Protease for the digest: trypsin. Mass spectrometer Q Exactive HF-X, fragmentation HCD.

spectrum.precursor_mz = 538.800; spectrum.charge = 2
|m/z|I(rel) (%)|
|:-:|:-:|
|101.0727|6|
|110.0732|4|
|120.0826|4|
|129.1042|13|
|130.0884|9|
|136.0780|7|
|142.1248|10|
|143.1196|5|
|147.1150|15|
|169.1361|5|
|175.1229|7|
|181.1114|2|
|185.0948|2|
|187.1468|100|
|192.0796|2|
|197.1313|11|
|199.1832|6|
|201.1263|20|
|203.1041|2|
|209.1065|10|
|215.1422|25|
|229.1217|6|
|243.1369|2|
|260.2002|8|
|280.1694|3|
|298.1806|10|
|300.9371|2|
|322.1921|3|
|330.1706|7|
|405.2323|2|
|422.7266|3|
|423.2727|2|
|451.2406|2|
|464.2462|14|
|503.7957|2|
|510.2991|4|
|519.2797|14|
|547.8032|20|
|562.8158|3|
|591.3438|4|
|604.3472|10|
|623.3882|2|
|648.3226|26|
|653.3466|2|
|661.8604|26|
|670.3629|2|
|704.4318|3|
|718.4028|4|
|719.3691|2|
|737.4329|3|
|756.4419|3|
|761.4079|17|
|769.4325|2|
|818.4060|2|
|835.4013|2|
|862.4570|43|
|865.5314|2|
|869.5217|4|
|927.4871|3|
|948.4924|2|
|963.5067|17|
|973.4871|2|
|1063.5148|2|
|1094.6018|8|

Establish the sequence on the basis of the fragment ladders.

The neutral mass is 1075.585 Da for the 2+ precursor at m/z 538.800.

y ladder, read from the C-terminal end, beginning with water plus a proton (19.018):
y1 175.1229: +156.1051 = R
y3 405.2323: +230.1094 = maybe E + T, or M + V; order not shown
y4 519.2797: +114.0474 = N
y5 648.3226: +129.0429 = E
y6 761.4079: +113.0853 = L/I
y7 862.4570: +101.0491 = T
y8 963.5067: +101.0497 = T
Gap from the last y ion to MH+: 113.09 = L/I

Together the steps give LTTLEN[gap 230.1094]R, with each open stretch written as its mass. Mass does not tell L from I, so L stands for either.

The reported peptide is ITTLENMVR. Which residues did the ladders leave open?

The gap of 230.1094 is MV, calculated 230.109.
The whole peptide comes to 1075.570 Da, against 1075.585 measured.

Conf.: 0.99
Ions assigned:
y_1 +R: 175.1229
y_3 +MV: 405.2323
y_4 +N: 519.2797
y_5 +E: 648.3226
y_6 +L: 761.4079
y_7 +T: 862.4570
y_8 +T: 963.5067
b_2 +IT: 215.1422
y_7-H2O^2: 422.7266
b_2-H2O: 197.1313
b_3-H2O: 298.1806
a_2: 187.1468
int. TT-H2O: 185.0948
int. TT: 203.1041
int. LE: 243.1369